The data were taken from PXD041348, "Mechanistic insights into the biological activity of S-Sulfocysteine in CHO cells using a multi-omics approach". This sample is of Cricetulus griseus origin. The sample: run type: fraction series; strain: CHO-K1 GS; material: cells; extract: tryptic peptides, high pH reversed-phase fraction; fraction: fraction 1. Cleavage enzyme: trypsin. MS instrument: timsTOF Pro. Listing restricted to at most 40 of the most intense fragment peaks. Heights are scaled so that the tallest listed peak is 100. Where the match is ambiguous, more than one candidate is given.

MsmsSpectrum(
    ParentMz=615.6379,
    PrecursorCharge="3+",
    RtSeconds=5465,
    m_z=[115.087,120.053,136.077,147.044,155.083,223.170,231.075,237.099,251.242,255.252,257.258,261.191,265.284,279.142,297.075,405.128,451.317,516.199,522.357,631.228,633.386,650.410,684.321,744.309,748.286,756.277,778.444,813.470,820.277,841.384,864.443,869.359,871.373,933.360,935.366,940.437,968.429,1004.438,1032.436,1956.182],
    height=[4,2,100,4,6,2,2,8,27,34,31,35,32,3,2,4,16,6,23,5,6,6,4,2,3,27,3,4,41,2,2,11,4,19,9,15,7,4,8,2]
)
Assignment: [Acetyl]-M[Oxidation]DDREDLVYQAK[TMTpro]
Confidence: 0.99
Alternative assignments: -
Mods: acetylation on the N-terminus, oxidation on M1 and a TMTpro tag on K12
Chemical formula: C72[13C]7H126N18[15N]2O28S
Cleavages seen: 6 of 11
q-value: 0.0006
Protein match: 14-3-3 protein epsilon (LOC100753603, A0A8C2LRM9)
Organism: Cricetulus griseus
Order not fixed by the main ion series: M1-D6
Fragment ions: 136.077 is immonium Y; 451.317 is y1; 522.357 is y2; 633.386 is y3-NH3; 650.410 is y3; 756.277 is b6-CH4SO; 813.470 is y4; 820.277 is b6; 869.359 is b7-CH4SO; 933.360 is b7; 968.429 is b8-CH4SO; 1004.438 is a8; 1032.436 is b8